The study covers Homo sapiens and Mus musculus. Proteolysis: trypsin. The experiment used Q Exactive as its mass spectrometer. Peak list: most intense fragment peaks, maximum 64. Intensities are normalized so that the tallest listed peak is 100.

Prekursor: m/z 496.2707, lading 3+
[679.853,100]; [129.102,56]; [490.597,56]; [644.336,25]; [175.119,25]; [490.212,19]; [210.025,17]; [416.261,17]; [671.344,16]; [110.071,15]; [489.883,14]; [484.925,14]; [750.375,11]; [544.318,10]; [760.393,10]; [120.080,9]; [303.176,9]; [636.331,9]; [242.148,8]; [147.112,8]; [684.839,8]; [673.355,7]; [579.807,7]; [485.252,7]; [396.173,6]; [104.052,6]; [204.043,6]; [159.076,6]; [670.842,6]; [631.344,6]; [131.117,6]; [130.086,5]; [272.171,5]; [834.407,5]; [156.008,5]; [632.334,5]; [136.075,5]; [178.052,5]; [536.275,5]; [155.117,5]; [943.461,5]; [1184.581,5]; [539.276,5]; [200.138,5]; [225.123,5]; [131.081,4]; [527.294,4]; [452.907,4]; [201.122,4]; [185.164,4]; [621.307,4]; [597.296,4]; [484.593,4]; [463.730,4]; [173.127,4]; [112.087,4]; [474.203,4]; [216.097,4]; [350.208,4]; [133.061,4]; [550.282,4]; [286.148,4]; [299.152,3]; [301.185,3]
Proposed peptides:
#1 KAERELSEQIQR	confident
Mods: none; Calculated mass: 1485.7900 Da; Precursor mass error: +0.2 ppm; Explained intensity: 52%; Bond coverage: 9 of 11; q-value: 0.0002; From protein: Ezrin (EZR, P15311); Species: Homo sapiens; Measured neutral mass: 1485.790 Da; Order not shown by the fragments: R4-L6
Matched peaks: y11++ 679.853, precursor-NH3+++ 490.597, y10++ 644.336, y1+ 175.119, y3+ 416.261, y11-NH3++ 671.344, y4+ 544.318, y6+ 760.393, y2+ 303.176, internal QI 242.148, y5+ 673.355, y9++ 579.807, y11-H2O++ 670.842, b9++ 536.275, b2+ 200.138, y4-NH3+ 527.294, internal LS 201.122, b5-NH3+ 597.296, b8-NH3++ 463.730, internal LS-CO 173.127, imm R-NH3 112.087, y2-NH3+ 286.148, b5-NH3++ 299.152, a3+ 301.185